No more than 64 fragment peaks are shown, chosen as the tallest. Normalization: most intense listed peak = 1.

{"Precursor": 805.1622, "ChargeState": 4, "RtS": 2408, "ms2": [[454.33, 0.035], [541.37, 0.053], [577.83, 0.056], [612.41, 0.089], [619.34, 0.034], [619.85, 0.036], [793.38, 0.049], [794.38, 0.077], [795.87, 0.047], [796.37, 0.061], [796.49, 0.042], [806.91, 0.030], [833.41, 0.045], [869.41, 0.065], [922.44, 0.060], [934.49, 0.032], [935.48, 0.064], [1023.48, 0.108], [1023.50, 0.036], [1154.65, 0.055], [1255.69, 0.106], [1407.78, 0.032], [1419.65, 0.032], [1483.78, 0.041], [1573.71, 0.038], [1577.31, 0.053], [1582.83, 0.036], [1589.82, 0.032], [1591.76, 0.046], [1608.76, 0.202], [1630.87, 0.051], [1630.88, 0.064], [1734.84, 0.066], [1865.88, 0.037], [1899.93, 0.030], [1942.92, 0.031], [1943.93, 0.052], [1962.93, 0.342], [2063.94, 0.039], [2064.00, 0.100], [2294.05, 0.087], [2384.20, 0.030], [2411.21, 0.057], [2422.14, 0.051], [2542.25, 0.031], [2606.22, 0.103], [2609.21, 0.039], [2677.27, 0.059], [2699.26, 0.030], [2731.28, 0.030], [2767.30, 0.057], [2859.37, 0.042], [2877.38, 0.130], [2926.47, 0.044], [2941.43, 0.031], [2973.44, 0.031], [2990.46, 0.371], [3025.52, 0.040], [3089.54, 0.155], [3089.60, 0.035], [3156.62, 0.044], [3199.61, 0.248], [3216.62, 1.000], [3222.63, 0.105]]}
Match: KVILSAPSKDDTPMFVM[Oxidation]GVNHTELTDDIK (confidence 99%)
Mods: oxidation on M17 | Molecular formula: C140H229N35O47S2 | Theoretical neutral mass: 3216.6047 Da | Precursor mass error: +4.7 ppm | Backbone bonds with an ion: 15 of 28 | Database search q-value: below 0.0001 | From protein: Glyceraldehyde-3-phosphate dehydrogenase (gap, A0A3M7L5I1) | Protein positions: 117-145 | Organism: Chryseobacterium nematophagum | Residues whose order the peaks leave open: P7-S8, V16-H21, E23-K29
Peak identities: y7 833.41 | y8 934.49 | y14 2+ 794.38 | y15 1734.84 | y16 1865.88 | y17 1962.93 | y18 2064.00 | y20 2294.05 | y21 2422.14 | y23 2606.22 | y23 3+ 869.41 | y24 2677.27 | y26 2877.38 | y27 2990.46 | y28 3089.54 | b4 454.33 | b5 541.37 | b6 612.41 | b8 796.49 | b11 1154.65 | b11 2+ 577.83 | b12 1255.69 | b14 1483.78 | b15 1630.87 | y18-H2O 2+ 1023.48 | y26-H2O 2859.37 | y27-CH4SO 2926.47 | y27-NH3 2973.44 | y28-CH4SO 3025.52 | b12-H2O 2+ 619.34 | b12-NH3 2+ 619.85 | b27-NH3 2941.43

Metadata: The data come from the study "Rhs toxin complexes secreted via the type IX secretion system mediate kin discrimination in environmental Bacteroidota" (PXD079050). Source organism: Chryseobacterium nematophagum. Sample conditions: material: culture supernatant (secreted proteins); time: overnight culture; extract: TCA precipitation. The proteins underwent trypsin digestion. Recorded on timsTOF HT.